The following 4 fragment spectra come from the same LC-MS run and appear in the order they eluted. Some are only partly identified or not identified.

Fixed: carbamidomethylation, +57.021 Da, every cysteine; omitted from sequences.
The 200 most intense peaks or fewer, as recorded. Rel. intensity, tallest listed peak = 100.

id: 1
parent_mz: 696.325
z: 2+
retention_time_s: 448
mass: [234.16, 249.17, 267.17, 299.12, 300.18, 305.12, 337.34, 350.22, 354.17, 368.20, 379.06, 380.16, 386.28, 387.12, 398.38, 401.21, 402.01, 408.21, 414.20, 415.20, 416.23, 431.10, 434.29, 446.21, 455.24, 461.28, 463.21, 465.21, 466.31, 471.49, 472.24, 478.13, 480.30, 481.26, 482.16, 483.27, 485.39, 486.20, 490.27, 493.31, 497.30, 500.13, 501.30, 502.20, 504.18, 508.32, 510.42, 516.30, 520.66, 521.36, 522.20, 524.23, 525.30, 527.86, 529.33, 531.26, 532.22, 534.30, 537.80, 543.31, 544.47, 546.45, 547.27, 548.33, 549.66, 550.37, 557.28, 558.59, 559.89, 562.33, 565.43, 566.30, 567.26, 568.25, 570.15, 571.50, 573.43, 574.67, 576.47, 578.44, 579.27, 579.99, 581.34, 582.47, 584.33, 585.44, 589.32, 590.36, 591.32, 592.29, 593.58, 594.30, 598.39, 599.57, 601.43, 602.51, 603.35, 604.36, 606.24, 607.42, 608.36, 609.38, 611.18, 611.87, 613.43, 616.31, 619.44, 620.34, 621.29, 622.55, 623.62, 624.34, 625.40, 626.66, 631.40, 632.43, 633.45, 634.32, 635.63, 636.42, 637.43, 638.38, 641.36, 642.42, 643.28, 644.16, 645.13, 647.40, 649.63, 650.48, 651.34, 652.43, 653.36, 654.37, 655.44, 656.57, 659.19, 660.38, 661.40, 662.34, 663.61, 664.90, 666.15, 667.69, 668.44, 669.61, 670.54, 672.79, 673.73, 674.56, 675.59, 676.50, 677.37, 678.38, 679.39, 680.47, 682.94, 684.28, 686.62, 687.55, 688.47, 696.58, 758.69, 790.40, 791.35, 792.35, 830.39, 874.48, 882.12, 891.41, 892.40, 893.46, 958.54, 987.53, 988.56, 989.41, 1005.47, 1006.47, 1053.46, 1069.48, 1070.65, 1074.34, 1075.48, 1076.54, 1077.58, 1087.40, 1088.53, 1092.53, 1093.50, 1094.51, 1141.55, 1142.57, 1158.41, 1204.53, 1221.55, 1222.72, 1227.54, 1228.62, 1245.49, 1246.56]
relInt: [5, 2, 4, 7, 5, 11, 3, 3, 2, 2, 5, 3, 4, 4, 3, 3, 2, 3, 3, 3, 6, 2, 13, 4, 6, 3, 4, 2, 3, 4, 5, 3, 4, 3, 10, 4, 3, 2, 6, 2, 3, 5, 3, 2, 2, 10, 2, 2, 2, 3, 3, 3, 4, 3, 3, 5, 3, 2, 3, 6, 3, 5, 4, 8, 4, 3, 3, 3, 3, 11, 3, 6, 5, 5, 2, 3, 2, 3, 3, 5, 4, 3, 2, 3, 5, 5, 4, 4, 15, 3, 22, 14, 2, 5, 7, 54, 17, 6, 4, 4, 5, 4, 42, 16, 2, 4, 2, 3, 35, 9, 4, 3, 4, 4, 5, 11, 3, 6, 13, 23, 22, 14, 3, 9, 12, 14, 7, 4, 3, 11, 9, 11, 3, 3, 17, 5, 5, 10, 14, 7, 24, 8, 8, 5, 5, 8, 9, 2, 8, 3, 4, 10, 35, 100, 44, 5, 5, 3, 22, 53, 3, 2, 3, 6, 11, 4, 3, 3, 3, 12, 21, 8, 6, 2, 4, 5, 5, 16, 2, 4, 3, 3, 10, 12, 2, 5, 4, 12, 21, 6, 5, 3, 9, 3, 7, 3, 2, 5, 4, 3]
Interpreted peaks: y2 234.16 | y3 305.12 | y4 434.29 | y5 562.33 | y6 677.37 | y7 791.35 | y8 892.40 | y9 1006.47 | y10 1093.50 | y11 1221.55 | y11++ 611.18 | b3 299.12 | b4 386.28 | b8 830.39 | b9 958.54 | b10 1087.40 | b11 1158.41 | b12 1245.49 | y10-H2O 1075.48 | y11-H2O++ 602.51 | b4-H2O 368.20 | b5-H2O 482.16 | b6-NH3 584.33 | b10-H2O 1069.48 | b12-H2O 1227.54 | a5 472.24 | p-H2O++ 687.55 | y7 M+1 792.35 | y8 M+1 893.46 | b10-H2O M+1 1070.65 | b10 M+1 1088.53 | y10 M+1 1094.51 | y11 M+1 1222.72 | b12 M+1 1246.56
ID: AVQSNTNN[Deamidated]QEASK
Chance of being right: 0.50
Other candidates: AVQSNTN[Deamidated]NQEASK (0.25); AVQSNTNNQ[Deamidated]EASK (0.20)
Positional isomers that this scan does not fully resolve.

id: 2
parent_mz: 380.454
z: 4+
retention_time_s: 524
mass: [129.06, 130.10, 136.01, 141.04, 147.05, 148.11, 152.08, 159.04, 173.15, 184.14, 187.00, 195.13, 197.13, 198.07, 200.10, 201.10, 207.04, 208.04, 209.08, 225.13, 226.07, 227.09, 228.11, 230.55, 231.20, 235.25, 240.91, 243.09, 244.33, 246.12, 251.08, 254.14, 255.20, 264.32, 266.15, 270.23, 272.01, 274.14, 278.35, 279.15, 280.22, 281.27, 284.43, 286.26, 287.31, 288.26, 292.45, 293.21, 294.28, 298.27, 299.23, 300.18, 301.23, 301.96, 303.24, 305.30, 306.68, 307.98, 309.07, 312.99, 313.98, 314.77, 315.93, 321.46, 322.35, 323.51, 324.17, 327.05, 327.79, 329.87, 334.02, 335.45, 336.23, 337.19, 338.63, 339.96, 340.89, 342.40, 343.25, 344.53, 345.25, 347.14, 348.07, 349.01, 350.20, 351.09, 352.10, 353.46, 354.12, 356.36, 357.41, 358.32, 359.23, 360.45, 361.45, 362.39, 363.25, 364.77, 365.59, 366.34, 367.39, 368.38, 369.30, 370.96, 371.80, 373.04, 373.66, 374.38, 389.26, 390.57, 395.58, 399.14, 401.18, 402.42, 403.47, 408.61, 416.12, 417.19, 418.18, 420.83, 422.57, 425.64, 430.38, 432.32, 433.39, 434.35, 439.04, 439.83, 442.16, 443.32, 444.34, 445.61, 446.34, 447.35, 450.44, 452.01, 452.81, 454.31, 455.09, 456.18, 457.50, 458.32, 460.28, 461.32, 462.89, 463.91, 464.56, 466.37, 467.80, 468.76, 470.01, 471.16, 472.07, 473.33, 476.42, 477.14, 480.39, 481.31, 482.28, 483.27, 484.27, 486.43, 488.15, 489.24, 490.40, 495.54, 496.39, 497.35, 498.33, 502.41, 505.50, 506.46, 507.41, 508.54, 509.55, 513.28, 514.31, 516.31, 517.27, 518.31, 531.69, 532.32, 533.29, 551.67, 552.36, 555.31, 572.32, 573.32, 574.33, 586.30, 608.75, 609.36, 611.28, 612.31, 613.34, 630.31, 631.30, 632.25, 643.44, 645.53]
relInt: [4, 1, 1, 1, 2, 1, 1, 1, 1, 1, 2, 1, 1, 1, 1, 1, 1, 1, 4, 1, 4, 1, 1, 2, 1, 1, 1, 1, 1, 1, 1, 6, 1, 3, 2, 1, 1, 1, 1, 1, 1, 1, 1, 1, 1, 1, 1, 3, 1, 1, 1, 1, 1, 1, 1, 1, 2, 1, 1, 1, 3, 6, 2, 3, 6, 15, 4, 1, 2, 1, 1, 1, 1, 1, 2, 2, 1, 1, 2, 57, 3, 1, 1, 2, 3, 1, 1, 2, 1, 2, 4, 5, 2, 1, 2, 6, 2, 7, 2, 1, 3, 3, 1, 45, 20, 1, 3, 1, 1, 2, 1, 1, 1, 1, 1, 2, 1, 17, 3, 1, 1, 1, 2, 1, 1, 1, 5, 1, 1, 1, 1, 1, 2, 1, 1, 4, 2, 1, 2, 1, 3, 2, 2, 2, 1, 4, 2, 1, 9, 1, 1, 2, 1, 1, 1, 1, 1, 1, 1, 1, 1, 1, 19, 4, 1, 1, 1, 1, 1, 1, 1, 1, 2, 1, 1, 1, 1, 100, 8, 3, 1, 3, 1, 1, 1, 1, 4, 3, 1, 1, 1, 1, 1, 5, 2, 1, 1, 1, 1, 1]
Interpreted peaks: y1 147.05 | y10++ 516.31 | b2 254.14 | b3 417.19 | b4 488.15 | b10+++ or y10+++ 344.53 | b3 M+1 418.18
ID: RPYAPGPHGPGQ[Deamidated]RK
Chance of being right: 0.90

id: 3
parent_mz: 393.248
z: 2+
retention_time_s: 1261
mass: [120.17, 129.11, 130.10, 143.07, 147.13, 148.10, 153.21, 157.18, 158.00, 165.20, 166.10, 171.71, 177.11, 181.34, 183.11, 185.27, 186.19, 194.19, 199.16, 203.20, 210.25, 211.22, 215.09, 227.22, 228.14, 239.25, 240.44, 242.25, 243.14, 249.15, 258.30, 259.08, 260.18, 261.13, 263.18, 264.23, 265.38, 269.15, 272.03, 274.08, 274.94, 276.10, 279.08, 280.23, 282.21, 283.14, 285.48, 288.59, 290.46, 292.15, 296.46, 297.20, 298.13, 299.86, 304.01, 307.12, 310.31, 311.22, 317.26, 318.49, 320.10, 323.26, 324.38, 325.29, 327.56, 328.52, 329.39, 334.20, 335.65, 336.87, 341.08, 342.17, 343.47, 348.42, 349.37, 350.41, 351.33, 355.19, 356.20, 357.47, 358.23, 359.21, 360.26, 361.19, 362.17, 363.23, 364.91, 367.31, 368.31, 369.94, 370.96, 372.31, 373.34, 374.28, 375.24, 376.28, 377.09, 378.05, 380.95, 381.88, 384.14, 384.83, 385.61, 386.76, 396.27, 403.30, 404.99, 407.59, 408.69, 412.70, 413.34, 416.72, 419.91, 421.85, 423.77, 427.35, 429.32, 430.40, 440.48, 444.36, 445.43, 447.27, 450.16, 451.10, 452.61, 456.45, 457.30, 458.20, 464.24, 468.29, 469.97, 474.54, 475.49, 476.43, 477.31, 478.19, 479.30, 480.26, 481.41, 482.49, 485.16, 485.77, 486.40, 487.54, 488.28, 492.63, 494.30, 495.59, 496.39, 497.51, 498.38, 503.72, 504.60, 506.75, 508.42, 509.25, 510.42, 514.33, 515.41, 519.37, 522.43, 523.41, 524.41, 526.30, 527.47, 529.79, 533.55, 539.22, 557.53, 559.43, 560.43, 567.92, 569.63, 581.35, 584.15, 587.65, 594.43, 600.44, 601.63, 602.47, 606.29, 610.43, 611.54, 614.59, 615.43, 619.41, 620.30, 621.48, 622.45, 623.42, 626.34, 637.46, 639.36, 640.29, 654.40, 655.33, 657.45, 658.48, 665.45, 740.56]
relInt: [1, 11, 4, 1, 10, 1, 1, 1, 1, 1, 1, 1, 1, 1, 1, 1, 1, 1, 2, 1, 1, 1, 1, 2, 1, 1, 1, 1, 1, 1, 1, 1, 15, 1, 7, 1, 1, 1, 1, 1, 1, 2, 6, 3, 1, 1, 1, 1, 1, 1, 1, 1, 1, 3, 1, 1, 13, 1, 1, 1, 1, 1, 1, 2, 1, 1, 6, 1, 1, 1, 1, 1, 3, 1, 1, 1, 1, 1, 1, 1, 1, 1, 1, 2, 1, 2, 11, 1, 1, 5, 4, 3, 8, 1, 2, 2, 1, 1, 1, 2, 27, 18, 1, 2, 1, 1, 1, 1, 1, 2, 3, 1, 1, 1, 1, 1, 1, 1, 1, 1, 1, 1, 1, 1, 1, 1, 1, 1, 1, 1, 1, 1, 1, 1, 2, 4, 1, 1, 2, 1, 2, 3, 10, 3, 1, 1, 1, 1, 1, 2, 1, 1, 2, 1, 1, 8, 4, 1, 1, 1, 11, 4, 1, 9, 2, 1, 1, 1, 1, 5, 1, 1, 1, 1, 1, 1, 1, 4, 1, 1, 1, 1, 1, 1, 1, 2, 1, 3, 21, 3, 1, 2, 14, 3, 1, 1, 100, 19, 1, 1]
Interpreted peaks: y1 147.13 | y2 260.18 | y3 373.34 | y4 486.40 | y6 657.45 | y6++ 329.39 | b4 413.34 | b5 526.30 | b6 639.36 | y1-H2O 129.11 | b5-NH3 509.25 | b6-H2O 621.48 | b6-NH3 622.45 | p-H2O++ 384.14 | y3 M+1 374.28 | y4 M+1 487.54 | b5 M+1 527.47 | b6-NH3 M+1 623.42 | b6 M+1 640.29 | y6 M+1 658.48
ID: QNGLLLK
Chance of being right: 0.95

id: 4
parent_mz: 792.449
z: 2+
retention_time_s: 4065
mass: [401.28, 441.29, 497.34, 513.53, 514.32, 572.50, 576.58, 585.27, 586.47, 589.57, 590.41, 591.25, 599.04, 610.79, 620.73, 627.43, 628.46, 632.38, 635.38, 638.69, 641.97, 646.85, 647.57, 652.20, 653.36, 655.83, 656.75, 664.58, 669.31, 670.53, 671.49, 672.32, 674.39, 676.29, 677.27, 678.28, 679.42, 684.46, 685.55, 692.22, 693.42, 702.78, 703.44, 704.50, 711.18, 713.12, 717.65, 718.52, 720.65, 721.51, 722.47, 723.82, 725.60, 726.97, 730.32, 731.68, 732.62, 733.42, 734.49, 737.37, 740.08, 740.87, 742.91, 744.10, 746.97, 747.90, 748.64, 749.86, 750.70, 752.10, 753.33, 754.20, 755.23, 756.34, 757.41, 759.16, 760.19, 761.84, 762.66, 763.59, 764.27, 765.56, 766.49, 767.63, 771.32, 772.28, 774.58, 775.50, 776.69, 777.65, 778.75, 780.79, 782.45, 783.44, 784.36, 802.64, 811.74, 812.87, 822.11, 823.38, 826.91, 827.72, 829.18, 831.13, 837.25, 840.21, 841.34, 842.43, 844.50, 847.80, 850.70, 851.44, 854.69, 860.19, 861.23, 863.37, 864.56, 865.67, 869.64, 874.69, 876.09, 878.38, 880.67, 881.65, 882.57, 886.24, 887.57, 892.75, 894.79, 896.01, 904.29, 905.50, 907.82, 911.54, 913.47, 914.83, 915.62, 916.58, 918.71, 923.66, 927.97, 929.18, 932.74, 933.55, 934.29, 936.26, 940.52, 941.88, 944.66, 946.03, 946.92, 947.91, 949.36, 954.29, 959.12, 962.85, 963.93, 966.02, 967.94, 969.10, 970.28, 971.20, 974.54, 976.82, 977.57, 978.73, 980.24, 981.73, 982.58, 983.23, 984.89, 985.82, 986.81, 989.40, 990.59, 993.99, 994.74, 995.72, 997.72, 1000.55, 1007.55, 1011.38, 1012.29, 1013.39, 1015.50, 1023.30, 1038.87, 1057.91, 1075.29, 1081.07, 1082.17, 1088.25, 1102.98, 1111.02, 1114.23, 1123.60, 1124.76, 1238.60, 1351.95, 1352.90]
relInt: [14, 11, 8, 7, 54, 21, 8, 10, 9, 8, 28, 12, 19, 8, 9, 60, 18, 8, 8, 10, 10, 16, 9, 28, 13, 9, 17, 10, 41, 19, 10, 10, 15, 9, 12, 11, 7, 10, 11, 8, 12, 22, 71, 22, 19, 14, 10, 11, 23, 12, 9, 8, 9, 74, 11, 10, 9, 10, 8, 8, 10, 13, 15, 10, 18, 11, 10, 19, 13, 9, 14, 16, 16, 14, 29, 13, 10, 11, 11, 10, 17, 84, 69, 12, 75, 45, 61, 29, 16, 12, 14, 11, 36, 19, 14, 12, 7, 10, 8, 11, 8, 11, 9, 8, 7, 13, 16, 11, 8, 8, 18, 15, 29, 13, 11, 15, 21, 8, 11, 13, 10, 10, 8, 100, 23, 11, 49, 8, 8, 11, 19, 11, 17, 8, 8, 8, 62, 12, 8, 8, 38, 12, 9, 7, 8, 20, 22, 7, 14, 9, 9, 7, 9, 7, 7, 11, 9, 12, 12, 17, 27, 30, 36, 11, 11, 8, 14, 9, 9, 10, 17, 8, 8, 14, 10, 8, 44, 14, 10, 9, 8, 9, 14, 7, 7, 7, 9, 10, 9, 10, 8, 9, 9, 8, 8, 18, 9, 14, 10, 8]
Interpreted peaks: y5 590.41 | y6 703.44 | y7 802.64 | y8 915.62 | b6 669.31 | b7 782.45 | b8 881.65 | b9 994.74 | b10 1123.60 | b12 1351.95 | y5 M+1 591.25 | y6 M+1 704.50 | b8 M+1 882.57 | y8 M+1 916.58 | b9 M+1 995.72 | b10 M+1 1124.76 | b12 M+1 1352.90
ID: VIDNNIIVLEDLTL
Chance of being right: 0.90

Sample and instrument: The sample was prepared from Bacillus subtilis subsp. subtilis str. 168. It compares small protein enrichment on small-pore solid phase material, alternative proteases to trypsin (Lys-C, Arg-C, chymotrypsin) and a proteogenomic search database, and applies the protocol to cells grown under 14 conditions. The sample: strain: 168 trp+; material: cells (intracellular proteins); extract: Lys-C digest; method: LTQ Orbitrap Elite, CID. Digested with trypsin. The experiment used CID for fragmentation. MS2 resolution: low (0.5 m/z tolerance).